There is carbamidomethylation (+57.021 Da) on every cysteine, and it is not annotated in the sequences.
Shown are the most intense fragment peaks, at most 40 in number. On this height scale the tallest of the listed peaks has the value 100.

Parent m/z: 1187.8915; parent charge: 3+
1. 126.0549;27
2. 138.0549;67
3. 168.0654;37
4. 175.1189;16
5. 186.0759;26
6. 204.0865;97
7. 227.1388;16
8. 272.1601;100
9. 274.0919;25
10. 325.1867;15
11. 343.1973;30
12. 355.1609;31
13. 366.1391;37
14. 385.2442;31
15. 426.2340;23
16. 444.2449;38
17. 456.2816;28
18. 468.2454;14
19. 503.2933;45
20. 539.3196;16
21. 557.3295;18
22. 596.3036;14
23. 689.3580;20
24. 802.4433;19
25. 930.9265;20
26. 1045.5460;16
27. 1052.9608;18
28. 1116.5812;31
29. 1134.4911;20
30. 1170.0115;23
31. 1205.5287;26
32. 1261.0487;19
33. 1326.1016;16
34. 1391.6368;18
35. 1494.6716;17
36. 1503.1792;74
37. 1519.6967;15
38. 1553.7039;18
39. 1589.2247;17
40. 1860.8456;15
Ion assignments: 175.12 (y1 +R), 503.29 (y4 +QTV), 689.36 (y6 +AD), 802.44 (y7 +L), 1045.55 (y9 +GW), 1116.58 (y10 +A), 1391.64 (y12 +CD), 1519.70 (y13 +Q), 1860.85 (y16 +GFH), 930.93 (y16^2), 1052.96 (y18^2 +ED), 1134.49 (y19^2 +Y), 1170.01 (y20^2 +A), 1205.53 (y21^2 +A), 1326.10 (y23^2 +LQ), 1503.18 (y26^2 +PEQ), 1553.70 (y27^2 +T), 1589.22 (y28^2 +A), 272.16 (b3 +SAI), 385.24 (b4 +I), 456.28 (b5 +A), 557.33 (b6 +T), 1261.05 (y22-NH3^2), 1494.67 (y26-NH3^2), 539.32 (b6-H2O), 355.16 (internal PEQ), 468.25 (internal PEQL), 596.30 (internal PEQLQ)
Proposed peptides:
1) SAIIATPEQLQAAYEDGFHQCDAGWLADQTVR, probability 0.99
Mods: only the fixed ones
Monoisotopic mass: 3560.6630 Da
Precursor error: -2.9 ppm
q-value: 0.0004
Protein: Aggrecan core protein (ACAN, P16112)
Neutral mass: 3560.653 Da
Cleavage: one end was not made by the enzyme

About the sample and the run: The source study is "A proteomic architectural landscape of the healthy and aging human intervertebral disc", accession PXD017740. Species: Homo sapiens. Conditions of this sample: material: intervertebral disc; extract: 4M guanidine hydrochloride extract, tryptic peptides; fraction: high pH reversed-phase fraction 2. Peptides were generated by digestion with trypsin. Setup: Orbitrap Fusion Lumos, HCD.